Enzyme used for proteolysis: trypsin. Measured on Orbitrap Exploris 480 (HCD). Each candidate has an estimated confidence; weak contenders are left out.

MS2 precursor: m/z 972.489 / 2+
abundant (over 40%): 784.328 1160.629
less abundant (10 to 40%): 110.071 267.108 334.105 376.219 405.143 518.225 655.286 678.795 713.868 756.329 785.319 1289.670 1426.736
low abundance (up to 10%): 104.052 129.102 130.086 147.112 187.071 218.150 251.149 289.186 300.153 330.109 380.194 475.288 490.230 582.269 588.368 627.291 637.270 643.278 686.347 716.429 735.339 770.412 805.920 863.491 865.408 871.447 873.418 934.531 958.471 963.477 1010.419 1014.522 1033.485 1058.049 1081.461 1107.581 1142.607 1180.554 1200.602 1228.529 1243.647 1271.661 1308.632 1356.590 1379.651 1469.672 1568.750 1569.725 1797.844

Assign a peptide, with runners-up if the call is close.
SDMAIHEPEAFGALVSAAK
Probability correct: 0.90

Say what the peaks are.
| m/z | ion |
|---|---|
| 104.052 | M immonium |
| 110.071 | H immonium |
| 129.102 | y1-H2O |
| 130.086 | y1-NH3 |
| 147.112 | y1 |
| 218.150 | y2 |
| 251.149 | internal-IH |
| 267.108 | internal-HE |
| 289.186 | y3 |
| 334.105 | b3 |
| 376.219 | y4 |
| 380.194 | internal-IHE |
| 405.143 | b4 |
| 475.288 | y5 |
| 490.230 | a5 |
| 518.225 | b5 |
| 588.368 | y6 |
| 627.291 | a6 |
| 637.270 | b6-H2O |
| 643.278 | b12^2 |
| 655.286 | b6 |
| 678.795 | b13^2 |
| 713.868 | y14^2 |
| 716.429 | y8 |
| 735.339 | b14^2 |
| 756.329 | a7 |
| 770.412 | y15^2 |
| 784.328 | b7 |
| 805.920 | y16^2 |
| 863.491 | y9 |
| 871.447 | y17^2 |
| 934.531 | y10 |
| 963.477 | p-H2O^2 |
| 1010.419 | b9 |
| 1081.461 | b10 |
| 1142.607 | y12-H2O |
| 1160.629 | y12 |
| 1228.529 | b11 |
| 1271.661 | y13-H2O |
| 1289.670 | y13 |
| 1356.590 | b13 |
| 1426.736 | y14 |
| 1469.672 | b14 |
| 1568.750 | b15 |
| 1797.844 | b18 |

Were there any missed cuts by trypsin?
It has none.

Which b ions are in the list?
b3, b4, b5, b6, b7, b9, b10, b11, b12, b13, b14, b15 and b18.

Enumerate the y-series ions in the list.
y1, y2, y3, y4, y5, y6, y8, y9, y10, y12, y13, y14, y15, y16 and y17.